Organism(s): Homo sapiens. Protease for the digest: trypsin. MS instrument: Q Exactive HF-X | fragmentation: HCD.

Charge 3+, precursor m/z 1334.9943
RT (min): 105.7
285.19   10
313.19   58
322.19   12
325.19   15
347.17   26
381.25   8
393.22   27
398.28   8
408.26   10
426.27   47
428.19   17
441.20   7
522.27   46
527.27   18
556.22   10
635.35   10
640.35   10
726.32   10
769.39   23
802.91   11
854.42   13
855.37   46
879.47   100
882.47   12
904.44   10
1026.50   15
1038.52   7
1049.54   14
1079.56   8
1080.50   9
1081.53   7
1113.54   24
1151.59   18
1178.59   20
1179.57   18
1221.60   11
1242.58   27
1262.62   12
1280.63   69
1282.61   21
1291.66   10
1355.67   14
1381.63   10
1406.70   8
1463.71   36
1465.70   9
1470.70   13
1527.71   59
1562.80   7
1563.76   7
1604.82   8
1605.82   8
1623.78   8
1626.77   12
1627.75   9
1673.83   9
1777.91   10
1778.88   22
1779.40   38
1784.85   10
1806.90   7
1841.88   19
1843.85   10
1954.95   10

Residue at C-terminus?
R (arginine).

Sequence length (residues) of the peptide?
It has 37 residues.

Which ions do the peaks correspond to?
y2 (322.19), y3 (393.22), y4 (522.27), y5 (635.35), y7 (879.47), y8 (1026.50), y9 (1113.54), y10 (1242.58), y11 (1355.67), y12 (1470.70), y13 (1527.71), y14 (1626.77), y16 (1784.85), y17 (1841.88), y18 (1954.95), b3 (313.19), b4 (426.27), b10 (1038.52), b11 (1151.59), b12 (1280.63), b15 (1604.82), b17 (1806.90), y9-CH4SO (1049.54), y11-CH4SO (1291.66), y12-CH4SO (1406.70), y13-CH4SO (1463.71), b4-H2O (408.26), b12-H2O (1262.62), a3 (285.19), a4 (398.28), int PQV (325.19), int PQVC (428.19), int PVDE (441.20), int PQVCV (527.27), int PVDED (556.22), int PQVCVI (640.35), b15 M+1 (1605.82)

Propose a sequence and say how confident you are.
QALIPVDEDGLEPQVCVIELGGTVGDIESM(+15.99)PFIEAFR
Est. probability: 99%

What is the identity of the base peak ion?
Assignment for m/z 879.47: y7, i.e. the last 7 residues (PFIEAFR), charge 1+.

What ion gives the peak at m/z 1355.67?
m/z: 1355.67 | Ion: y11 | Description: the last 11 residues (IESMPFIEAFR), charge 1+

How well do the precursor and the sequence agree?
Referenced to the computed m/z of 1334.9954, the error is -0.8 ppm.